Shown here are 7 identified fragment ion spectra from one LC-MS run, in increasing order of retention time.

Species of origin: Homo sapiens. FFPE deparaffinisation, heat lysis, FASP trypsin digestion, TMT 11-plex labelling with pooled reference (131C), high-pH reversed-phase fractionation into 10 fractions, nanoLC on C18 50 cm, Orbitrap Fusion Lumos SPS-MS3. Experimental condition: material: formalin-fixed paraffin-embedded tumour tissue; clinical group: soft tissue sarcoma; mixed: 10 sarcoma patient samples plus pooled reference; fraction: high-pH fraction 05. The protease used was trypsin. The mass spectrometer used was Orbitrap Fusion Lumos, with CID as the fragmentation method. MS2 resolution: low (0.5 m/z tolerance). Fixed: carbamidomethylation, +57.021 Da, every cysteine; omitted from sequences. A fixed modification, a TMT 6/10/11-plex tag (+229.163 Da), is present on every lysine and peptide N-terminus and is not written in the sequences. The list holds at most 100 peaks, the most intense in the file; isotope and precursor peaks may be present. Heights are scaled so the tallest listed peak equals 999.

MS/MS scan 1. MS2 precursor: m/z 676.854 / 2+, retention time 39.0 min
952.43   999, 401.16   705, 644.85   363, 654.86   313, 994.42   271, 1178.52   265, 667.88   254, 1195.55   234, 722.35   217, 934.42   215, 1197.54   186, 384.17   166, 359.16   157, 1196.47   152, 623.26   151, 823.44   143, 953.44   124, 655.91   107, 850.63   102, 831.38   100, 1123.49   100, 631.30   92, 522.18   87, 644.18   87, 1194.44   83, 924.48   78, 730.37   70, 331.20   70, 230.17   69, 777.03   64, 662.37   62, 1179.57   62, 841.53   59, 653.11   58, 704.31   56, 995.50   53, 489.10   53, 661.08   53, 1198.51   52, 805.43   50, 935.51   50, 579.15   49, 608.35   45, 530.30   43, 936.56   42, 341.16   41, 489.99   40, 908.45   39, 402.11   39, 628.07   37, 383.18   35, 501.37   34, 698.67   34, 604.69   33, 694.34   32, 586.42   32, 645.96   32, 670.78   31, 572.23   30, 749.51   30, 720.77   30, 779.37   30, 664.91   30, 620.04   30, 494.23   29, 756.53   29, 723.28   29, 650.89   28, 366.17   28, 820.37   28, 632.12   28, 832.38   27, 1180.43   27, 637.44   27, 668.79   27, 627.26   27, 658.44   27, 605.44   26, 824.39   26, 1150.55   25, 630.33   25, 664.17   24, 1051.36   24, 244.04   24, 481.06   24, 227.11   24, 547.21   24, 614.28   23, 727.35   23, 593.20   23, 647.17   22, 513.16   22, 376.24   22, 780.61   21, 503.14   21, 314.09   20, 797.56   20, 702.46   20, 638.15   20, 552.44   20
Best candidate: EYTVTEPER, 99%
Intensity explained: 57%
Protein: Nidogen-1 (NID1, P14543)
Ion assignments: y3 at 401.16, y4 at 530.30, y5 at 631.30, y6 at 730.37, y7 at 831.38, y8 at 994.42, b1 at 359.16, b2 at 522.18, b3 at 623.26, b4 at 722.35, b5 at 823.44, b6 at 952.43, b8 at 1178.52, y3-H2O at 383.18, y3-NH3 at 384.17, y4-NH3 at 513.16, b4-H2O at 704.31, b5-H2O at 805.43, b6-H2O at 934.42, a1 at 331.20, a2 at 494.23, a6 at 924.48, a8 at 1150.55, prec-H2O²⁺ at 667.88, y3 13C at 402.11, y5 13C at 632.12, b4 13C at 723.28, b5 13C at 824.39, y7 13C at 832.38, b6-H2O 13C at 935.51, b6 13C at 953.44, y8 13C at 995.50, b8 13C at 1179.57

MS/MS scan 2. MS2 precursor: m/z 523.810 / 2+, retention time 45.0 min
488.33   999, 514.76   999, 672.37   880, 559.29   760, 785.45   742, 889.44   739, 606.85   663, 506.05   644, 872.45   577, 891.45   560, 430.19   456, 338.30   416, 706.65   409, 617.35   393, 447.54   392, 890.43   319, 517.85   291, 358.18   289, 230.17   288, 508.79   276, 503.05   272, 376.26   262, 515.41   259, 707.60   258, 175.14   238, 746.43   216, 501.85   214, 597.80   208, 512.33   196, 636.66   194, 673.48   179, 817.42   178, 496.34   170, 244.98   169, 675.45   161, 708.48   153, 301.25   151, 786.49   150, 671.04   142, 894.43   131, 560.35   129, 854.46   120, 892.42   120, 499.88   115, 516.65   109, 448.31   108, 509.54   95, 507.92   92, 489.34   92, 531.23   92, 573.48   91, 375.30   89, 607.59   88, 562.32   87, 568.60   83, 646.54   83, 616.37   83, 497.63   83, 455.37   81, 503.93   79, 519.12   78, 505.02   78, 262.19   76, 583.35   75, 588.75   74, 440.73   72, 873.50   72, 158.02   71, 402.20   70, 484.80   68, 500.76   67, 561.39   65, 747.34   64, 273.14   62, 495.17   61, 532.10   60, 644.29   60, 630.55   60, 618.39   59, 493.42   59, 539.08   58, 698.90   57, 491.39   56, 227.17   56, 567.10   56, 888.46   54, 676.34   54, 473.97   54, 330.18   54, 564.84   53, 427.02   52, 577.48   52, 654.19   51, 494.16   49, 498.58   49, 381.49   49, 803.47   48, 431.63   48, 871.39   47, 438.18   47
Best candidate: AEEILSR, 95%
Intensity explained: 41%
Ion assignments: y1 at 175.14, y2 at 262.19, y3 at 375.30, y4 at 488.33, y5 at 617.35, y6 at 746.43, b1 at 301.25, b2 at 430.19, b3 at 559.29, b4 at 672.37, b5 at 785.45, b6 at 872.45, y3-NH3 at 358.18, b6-H2O at 854.46, a1 at 273.14, a2 at 402.20, a3 at 531.23, prec-H2O²⁺ at 514.76, y4 13C at 489.34, b3 13C at 560.35, y5 13C at 618.39, b4 13C at 673.48, y6 13C at 747.34, b5 13C at 786.49, b6 13C at 873.50

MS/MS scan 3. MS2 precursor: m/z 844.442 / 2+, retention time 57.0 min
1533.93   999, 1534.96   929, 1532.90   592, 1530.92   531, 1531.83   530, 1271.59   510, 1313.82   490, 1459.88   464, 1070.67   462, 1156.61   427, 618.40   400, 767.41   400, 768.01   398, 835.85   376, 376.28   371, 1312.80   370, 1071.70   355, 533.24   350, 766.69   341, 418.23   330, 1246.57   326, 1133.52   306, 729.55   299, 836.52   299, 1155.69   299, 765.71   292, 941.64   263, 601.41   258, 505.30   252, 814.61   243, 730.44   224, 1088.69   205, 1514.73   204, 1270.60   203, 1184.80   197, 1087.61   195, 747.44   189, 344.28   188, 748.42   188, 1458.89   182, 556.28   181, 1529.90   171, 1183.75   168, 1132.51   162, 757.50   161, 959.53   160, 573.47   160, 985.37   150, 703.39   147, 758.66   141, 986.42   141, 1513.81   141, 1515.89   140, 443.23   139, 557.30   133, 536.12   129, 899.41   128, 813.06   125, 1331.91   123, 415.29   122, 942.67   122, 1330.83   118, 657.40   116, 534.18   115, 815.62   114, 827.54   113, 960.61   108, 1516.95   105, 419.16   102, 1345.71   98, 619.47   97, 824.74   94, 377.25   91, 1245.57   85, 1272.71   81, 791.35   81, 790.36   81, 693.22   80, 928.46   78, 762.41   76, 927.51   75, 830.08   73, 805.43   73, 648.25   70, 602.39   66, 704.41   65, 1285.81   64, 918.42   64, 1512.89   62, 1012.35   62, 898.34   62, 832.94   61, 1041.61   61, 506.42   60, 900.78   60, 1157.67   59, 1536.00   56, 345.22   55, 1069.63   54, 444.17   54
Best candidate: NVLFSHLDDNER, 90%
Intensity explained: 17%
Protein: cAMP-dependent protein kinase type I-alpha regulatory subunit (PRKAR1A, P10644)
Ion assignments: y3 at 418.23, y4 at 533.24, y5 at 648.25, y7 at 898.34, y8 at 985.37, y9 at 1132.51, y10 at 1245.57, b1 at 344.28, b2 at 443.23, b3 at 556.28, b4 at 703.39, b5 at 790.36, b6 at 927.51, b8 at 1155.69, b9 at 1270.60, b11 at 1513.81, a2 at 415.29, a5 at 762.41, prec-H2O²⁺ at 835.85, y3 13C at 419.16, b2 13C at 444.17, y4 13C at 534.18, b4 13C at 704.41

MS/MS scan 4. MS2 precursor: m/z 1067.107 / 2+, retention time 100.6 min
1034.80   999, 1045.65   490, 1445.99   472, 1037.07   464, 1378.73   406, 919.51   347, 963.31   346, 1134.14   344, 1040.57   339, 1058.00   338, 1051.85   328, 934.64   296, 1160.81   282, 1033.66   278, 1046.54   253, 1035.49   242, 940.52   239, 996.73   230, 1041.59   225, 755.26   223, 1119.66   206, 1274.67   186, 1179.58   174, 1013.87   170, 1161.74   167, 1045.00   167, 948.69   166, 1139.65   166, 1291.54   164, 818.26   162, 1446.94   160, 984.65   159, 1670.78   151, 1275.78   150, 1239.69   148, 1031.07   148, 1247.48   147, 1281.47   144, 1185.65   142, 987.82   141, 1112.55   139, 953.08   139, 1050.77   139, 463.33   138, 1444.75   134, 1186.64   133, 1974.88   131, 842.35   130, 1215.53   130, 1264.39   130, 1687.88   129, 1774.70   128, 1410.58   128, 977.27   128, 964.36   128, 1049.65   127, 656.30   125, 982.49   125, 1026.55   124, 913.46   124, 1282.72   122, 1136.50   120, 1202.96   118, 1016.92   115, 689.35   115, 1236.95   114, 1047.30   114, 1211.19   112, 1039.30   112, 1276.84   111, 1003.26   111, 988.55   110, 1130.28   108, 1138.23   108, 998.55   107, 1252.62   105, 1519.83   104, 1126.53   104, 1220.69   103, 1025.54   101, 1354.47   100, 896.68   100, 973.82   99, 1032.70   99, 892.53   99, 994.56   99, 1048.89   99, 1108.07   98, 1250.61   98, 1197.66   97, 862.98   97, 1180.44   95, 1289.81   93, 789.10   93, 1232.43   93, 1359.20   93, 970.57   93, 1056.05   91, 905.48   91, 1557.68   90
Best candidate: ESPLVSAWSEELISK, 99%
Intensity explained: 22%
Protein: GDH/6PGL endoplasmic bifunctional protein (H6PD, O95479)
Ion assignments: y2 at 463.33, y4 at 689.35, y7 at 1034.80, y8 at 1220.69, y9 at 1291.54, y10 at 1378.73, y13 at 1687.88, b4 at 656.30, b5 at 755.26, b6 at 842.35, b7 at 913.46, b11 at 1444.75, b12 at 1557.68, b13 at 1670.78, y9-NH3 at 1274.67, prec-H2O²⁺ at 1058.00, y9-NH3 13C at 1275.78

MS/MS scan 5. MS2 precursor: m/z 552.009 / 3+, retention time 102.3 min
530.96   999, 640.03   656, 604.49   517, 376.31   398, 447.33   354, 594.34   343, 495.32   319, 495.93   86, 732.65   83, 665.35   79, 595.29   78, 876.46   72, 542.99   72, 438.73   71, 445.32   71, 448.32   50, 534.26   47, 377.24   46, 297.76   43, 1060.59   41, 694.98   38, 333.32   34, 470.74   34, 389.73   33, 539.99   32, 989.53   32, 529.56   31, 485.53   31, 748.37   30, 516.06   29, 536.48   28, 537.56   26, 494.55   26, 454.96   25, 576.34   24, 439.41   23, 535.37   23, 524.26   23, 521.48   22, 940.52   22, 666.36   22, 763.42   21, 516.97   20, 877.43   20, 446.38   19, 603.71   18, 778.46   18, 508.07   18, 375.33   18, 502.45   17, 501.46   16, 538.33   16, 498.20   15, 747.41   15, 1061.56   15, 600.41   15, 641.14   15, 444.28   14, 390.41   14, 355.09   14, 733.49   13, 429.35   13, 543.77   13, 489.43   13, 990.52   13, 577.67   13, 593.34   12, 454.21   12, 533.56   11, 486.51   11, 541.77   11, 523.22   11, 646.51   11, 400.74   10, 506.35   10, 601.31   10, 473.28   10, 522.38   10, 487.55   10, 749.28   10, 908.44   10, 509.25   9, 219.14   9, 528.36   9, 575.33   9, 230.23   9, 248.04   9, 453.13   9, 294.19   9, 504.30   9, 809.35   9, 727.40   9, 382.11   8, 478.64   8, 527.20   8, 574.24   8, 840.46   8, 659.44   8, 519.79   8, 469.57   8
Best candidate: IQEYIIAFAK, 99%
Intensity explained: 73%
Protein: Flavin-containing monooxygenase 3 (FMO3, P31513)
Ion assignments: y1 at 376.31, y2 at 447.33, y3 at 594.34, y3²⁺ at 297.76, y4 at 665.35, y4²⁺ at 333.32, y5²⁺ at 389.73, b4 at 763.42, b5 at 876.46, b5²⁺ at 438.73, b6 at 989.53, b6²⁺ at 495.32, b7 at 1060.59, b7²⁺ at 530.96, b8²⁺ at 604.49, b9²⁺ at 640.03, y3-H2O at 576.34, y1 13C at 377.24, y2 13C at 448.32, y4 13C at 666.36, b5 13C at 877.43, b6 13C at 990.52, b7 13C at 1061.56

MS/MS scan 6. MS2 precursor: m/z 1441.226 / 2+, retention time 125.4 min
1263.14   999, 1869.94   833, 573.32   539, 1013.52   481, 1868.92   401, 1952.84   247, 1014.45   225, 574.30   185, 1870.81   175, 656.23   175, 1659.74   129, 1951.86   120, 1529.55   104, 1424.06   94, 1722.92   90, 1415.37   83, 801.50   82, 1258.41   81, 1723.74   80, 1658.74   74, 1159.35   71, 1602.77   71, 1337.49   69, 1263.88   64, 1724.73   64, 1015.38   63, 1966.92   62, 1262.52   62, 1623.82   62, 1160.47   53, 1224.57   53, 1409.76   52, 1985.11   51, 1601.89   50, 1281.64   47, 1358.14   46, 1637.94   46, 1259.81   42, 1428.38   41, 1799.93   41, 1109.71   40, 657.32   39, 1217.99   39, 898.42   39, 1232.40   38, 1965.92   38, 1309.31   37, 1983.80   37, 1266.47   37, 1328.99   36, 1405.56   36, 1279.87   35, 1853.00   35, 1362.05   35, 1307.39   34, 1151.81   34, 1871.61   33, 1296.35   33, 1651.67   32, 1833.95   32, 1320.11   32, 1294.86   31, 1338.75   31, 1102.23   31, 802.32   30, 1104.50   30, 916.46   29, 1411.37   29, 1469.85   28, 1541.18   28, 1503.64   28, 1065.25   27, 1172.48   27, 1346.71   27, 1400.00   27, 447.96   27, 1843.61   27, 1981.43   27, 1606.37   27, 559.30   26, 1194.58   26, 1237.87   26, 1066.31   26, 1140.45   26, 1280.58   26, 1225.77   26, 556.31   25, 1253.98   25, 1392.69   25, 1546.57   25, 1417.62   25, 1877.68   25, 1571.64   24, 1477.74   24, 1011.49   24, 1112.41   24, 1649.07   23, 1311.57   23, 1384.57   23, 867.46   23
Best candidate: QPPWCDPLGPFVVGGEDLDPFGPR, 99%
Intensity explained: 31%
Protein: Proteasome inhibitor PI31 subunit (PSMF1, Q92530)
Ion assignments: y5 at 573.32, y7 at 801.50, y8 at 916.46, y12 at 1258.41, y15 at 1601.89, y16 at 1658.74, y18 at 1868.92, b6 at 1013.52, b9 at 1280.58, b12 at 1623.82, b13 at 1722.92, y5-NH3 at 556.31, y19-NH3 at 1966.92, y5 13C at 574.30, y7 13C at 802.32, b6 13C at 1014.45, b13 13C at 1723.74

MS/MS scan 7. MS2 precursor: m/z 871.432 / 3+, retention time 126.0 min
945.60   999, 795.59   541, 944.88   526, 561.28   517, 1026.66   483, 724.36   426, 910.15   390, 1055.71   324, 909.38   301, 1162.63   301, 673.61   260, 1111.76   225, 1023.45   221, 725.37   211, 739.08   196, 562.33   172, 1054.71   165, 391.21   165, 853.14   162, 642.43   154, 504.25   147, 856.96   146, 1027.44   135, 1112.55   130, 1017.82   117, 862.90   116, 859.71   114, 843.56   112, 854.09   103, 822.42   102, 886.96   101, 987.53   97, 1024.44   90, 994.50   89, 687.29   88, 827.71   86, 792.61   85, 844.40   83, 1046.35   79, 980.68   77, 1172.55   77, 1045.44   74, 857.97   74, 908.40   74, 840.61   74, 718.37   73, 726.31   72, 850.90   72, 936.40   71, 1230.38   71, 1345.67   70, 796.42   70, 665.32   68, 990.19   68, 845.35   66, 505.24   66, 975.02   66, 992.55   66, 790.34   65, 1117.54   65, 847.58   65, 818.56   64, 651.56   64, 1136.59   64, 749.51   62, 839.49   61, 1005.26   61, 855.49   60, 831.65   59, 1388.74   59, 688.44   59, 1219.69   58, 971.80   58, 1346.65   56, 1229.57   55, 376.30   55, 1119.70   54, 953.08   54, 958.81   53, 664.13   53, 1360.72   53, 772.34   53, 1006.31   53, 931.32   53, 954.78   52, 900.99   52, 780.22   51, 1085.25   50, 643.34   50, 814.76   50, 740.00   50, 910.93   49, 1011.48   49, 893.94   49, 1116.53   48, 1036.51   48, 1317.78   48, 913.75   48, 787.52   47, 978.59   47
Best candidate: LDAITDEENDMLDLAYGLTDR, 99%
Intensity explained: 43%
Protein: Adrenodoxin, mitochondrial (FDX1, P10109)
Ion assignments: y3 at 391.21, y4 at 504.25, y5 at 561.28, y6 at 724.36, y8 at 908.40, y9 at 1023.45, y10 at 1136.59, b4 at 642.43, b7 at 987.53, b8 at 1116.53, b10 at 1345.67, b10²⁺ at 673.61, b11²⁺ at 739.08, b12²⁺ at 795.59, b13²⁺ at 853.14, b14²⁺ at 909.38, b15²⁺ at 944.88, b16²⁺ at 1026.66, b18²⁺ at 1111.76, y4 13C at 505.24, y5 13C at 562.33, b4 13C at 643.34, y6 13C at 725.37, y9 13C at 1024.44, b10 13C at 1346.65